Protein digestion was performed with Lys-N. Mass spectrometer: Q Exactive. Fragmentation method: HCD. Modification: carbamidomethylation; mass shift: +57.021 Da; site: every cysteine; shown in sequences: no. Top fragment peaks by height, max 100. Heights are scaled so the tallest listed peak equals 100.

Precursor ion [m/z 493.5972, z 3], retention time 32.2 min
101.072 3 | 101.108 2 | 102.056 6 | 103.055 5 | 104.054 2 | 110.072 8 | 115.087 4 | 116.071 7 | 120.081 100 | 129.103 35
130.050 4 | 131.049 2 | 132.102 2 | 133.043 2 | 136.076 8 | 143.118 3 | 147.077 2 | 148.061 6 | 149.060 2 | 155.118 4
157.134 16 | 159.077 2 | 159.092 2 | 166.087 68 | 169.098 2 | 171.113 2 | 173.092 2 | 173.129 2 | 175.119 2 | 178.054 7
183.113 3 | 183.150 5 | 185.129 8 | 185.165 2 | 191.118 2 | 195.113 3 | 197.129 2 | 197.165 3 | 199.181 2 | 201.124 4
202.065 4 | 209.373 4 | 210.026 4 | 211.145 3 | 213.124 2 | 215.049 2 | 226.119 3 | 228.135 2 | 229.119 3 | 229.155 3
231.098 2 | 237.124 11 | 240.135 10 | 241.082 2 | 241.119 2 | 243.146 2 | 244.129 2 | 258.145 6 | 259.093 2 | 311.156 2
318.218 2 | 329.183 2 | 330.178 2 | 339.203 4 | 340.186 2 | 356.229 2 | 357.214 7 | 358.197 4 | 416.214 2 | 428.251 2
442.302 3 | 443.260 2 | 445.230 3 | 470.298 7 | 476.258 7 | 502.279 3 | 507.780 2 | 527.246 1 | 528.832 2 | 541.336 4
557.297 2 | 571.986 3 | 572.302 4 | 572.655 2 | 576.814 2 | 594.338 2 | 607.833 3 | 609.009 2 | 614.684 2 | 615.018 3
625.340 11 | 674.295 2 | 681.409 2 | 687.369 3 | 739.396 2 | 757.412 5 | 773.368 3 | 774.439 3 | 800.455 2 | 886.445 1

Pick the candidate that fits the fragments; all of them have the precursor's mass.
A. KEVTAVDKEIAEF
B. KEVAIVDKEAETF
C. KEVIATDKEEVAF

Choice C, KEVIATDKEEVAF.

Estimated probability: 99%
What each peak is:
101.108 a1
102.056 Imm-E
120.081 Imm-F
143.118 internal VA-CO
157.134 internal IA-CO
166.087 y1
171.113 internal VA
173.092 internal AT
185.129 internal IA
201.124 internal EV-CO
229.119 internal EV
231.098 internal EE-CO
237.124 y2
240.135 b2-H2O
241.082 internal EE-H2O
241.119 b2-NH3
244.129 internal DK
258.145 b2
259.093 internal EE
339.203 b3-H2O
340.186 b3-NH3
357.214 b3
416.214 internal ATDK
442.302 a4
443.260 b8^2+
470.298 b4
507.780 b9^2+
541.336 b5
572.302 b10^2+
739.396 b7-H2O
757.412 b7